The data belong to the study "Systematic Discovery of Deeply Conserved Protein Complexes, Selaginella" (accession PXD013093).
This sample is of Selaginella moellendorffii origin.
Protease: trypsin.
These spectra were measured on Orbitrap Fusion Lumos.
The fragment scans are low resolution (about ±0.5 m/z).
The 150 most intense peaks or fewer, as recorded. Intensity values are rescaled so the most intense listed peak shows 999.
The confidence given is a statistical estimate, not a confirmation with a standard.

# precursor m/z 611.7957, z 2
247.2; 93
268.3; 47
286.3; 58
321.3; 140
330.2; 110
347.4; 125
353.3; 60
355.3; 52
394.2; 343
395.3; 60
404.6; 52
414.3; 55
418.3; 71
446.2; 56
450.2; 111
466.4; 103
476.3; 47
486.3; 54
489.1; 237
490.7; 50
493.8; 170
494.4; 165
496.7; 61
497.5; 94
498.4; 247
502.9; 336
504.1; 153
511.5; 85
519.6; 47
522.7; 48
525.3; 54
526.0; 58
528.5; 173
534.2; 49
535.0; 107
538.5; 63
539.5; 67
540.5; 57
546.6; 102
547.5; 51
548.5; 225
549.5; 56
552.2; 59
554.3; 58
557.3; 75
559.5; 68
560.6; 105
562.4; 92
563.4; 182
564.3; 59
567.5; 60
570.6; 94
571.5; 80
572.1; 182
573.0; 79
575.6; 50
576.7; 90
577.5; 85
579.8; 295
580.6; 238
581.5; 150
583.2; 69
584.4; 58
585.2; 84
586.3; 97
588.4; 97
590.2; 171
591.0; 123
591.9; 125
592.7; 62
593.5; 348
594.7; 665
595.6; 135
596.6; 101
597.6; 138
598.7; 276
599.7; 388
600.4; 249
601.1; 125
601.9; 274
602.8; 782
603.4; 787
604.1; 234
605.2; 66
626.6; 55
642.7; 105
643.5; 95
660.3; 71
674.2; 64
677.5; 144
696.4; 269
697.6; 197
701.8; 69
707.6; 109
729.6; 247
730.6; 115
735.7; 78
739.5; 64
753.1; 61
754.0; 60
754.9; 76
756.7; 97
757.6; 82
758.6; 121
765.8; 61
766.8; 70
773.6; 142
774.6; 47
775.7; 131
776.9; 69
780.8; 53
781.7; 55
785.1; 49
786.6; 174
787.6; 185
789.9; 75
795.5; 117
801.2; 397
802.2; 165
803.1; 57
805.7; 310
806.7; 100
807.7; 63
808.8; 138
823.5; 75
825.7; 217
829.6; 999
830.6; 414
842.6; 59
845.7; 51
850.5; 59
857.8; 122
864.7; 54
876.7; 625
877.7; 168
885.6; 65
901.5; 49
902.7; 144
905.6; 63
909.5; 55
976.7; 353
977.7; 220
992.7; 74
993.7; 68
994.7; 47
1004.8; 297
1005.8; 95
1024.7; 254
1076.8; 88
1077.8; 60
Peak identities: 347.4 y3 +SLK | 560.6 y5 +NV | 829.6 y8 +PGD | 976.7 y9 +M(+15.99) | 489.1 y9++ | 247.2 b2 +M(+15.99)V | 394.2 b3 +M(+15.99) | 548.5 b5 +PG | 876.7 b8 +DNV | 1076.8 b10 +SL | 602.8 prec-H2O++ | 395.3 b3 isotope | 549.5 b5 isotope | 830.6 y8 isotope | 877.7 b8 isotope | 977.7 y9 isotope | 1077.8 b10 isotope
Match: M(+15.99)VM(+15.99)PGDNVSLK (highly likely)
Modifications: oxidation on M1 and oxidation on M3 | Formula: C50H87N13O18S2 | Calculated mass: 1221.5733 Da | Mass error: +2.9 ppm | Matched intensity: 23% | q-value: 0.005 | Taxon: Selaginella moellendorffii